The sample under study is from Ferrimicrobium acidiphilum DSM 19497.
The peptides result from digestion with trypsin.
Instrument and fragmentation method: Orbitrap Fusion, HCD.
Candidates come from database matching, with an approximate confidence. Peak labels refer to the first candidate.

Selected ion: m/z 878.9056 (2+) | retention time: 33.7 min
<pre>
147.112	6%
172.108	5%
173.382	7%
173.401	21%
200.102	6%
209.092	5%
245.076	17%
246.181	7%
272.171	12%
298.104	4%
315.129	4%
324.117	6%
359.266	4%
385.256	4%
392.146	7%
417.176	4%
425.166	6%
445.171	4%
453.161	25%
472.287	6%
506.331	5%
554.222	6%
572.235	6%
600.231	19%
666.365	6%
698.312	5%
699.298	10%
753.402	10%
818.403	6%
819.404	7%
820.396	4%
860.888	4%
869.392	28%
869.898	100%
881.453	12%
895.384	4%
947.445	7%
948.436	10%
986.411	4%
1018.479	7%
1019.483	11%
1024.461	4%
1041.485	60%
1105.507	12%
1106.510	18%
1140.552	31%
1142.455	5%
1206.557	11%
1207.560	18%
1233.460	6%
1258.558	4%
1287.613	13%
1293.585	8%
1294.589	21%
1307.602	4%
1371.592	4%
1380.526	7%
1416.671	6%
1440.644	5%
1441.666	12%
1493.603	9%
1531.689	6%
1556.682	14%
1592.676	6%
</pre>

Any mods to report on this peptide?
Yes, list carbamidomethylation on C7 and carbamidomethylation on C10.

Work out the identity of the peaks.
m/z 147.112: y1
m/z 246.181: y2
m/z 359.266: y3
m/z 506.331: y4
m/z 666.365: y5
m/z 753.402: y6
m/z 881.453: y7
m/z 1041.485: y8
m/z 1140.552: y9
m/z 1287.613: y10
m/z 1416.671: y11
m/z 1531.689: y12
m/z 1024.461: y8-NH3
m/z 209.092: b2-NH3
m/z 324.117: b3-NH3
m/z 453.161: b4-NH3
m/z 600.231: b5-NH3
m/z 698.312: b6-H2O
m/z 699.298: b6-NH3
m/z 986.411: b8-H2O
m/z 1233.460: b10-H2O
m/z 1380.526: b11-H2O
m/z 1493.603: b12-H2O
m/z 1592.676: b13-H2O
m/z 869.898: precursor-H2O++
m/z 245.076: DE internal
m/z 392.146: DEF internal

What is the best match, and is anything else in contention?
QPDEFVC[Carbamidomethyl]QSC[Carbamidomethyl]FLVK (prob. 0.99)
Further peaks fit a co-eluting peptide: QADFSTSAEC[Carbamidomethyl]WSLPR/2 at m/z 877.89, with b2 200.102, y2 272.171, b3 315.129, y3 385.256, y4 472.287, y7 947.445, y8 1018.479, y9 1105.507, y10 1206.557, y11 1293.585